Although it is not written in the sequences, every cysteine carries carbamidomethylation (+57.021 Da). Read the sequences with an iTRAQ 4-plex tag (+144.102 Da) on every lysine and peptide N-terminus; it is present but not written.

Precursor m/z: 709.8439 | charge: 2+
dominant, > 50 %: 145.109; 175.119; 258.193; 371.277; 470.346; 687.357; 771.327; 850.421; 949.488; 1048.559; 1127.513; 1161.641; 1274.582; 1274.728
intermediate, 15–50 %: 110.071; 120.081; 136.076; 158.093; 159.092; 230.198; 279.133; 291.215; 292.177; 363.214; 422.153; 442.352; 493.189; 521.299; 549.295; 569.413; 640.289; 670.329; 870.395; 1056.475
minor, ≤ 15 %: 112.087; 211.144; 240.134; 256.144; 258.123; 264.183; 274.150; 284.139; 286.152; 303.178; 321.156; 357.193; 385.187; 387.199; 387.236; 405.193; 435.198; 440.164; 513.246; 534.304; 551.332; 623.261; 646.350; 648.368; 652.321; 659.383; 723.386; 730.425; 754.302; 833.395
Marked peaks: 175.119 y(1) +R | 640.289 y(5) | 771.327 y(6) +M | 870.395 y(7) +V | 1056.475 y(8) +W | 1127.513 y(9) +A | 292.177 b(1) +F | 363.214 b(2) +A | 549.295 b(3) +W | 648.368 b(4) +V | 158.093 y(1)-NH3 | 321.156 y(2)-NH3 | 435.198 y(3)-NH3 | 623.261 y(5)-NH3 | 754.302 y(6)-NH3 | 264.183 a(1) | 521.299 a(3) | 357.193 int. AWV | 112.087 immonium R-NH3 | 120.081 immonium F | 136.076 immonium Y | 159.092 immonium W | 145.109 whole tag
Leading candidate: FAWVMGMNYR, 99%
Calculated mass: 1417.6757 Da
Precursor error: -1.7 ppm
Share of listed intensity explained: 38%
Backbone bonds with an ion: 6 of 9
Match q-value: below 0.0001
Order not fixed by the main ion series: G6-Y9

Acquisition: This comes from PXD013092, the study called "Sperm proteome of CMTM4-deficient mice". Source organism: Mus musculus. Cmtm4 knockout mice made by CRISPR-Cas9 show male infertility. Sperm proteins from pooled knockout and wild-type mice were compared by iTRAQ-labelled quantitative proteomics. The sample: material: sperm; itraq mix: Cmtm4 knockout and wild type. The proteins underwent trypsin digestion. Acquisition instrument: Q Exactive.